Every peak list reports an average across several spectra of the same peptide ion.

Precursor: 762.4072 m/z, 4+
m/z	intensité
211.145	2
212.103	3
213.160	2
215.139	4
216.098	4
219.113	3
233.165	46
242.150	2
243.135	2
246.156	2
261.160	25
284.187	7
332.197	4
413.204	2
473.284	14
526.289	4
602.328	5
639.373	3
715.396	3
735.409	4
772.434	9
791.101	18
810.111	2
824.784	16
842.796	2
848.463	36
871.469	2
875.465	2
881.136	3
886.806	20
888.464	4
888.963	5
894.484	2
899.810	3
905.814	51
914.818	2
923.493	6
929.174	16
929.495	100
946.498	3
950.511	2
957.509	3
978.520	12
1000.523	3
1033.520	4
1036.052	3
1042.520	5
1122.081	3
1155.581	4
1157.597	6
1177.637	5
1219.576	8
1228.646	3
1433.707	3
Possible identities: {"LFAGN(deam)ATPELAQRIANRLYTSLGDAAVGR": "tentative", "LFAGNATPELAQRIAN(deam)RLYTSLGDAAVGR": "tentative"}
The doubt is over which residue is modified.
Taxon: Escherichia coli
Annotated peaks under the best match:
215.139	int. EL-CO
219.113	int. FA
233.165	a2
242.150	int. AAV
243.135	int. EL
261.160	b2
332.197	b3
473.284	y5
791.101	y22 3+
824.784	y23 3+
848.463	y24 3+
886.806	y25 3+
905.814	y26 3+
929.495	y27 3+
946.498	y10
978.520	y28 3+
1177.637	y22-NH3 2+

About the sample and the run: Material from Escherichia coli was analysed. Fragmentation = HCD.